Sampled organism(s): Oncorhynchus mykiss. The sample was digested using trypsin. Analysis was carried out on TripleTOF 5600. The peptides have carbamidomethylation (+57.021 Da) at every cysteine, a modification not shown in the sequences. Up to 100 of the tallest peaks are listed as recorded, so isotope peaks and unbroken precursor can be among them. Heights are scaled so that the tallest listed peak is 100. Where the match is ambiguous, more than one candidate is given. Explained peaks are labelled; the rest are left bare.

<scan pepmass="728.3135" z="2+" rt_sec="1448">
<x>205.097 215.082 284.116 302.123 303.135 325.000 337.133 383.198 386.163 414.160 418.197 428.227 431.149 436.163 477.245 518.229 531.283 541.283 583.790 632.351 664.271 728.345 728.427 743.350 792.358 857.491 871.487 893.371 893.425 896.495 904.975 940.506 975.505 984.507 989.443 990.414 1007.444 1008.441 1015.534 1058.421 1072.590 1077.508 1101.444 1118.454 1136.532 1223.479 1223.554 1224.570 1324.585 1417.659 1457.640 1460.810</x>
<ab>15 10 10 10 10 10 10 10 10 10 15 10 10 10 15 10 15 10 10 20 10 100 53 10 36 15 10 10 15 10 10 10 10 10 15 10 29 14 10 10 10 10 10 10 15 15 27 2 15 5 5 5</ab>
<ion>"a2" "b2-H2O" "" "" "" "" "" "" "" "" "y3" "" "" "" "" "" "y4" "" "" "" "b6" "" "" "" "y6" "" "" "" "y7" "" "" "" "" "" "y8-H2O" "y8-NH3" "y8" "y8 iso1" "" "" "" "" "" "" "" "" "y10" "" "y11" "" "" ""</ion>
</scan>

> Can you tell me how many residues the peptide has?
Its length is 12 residues.

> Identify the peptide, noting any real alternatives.
MTSENTCTINER
Match probability: 0.99

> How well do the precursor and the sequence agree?
Compared with the calculated m/z (728.3138), the error amounts to -0.4 ppm.

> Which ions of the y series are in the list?
y3, y4, y6, y7, y8, y10 and y11.

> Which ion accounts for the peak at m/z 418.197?
The ion y3 gives the peak at m/z 418.197; it corresponds to the last 3 residues (NER), charge 1+.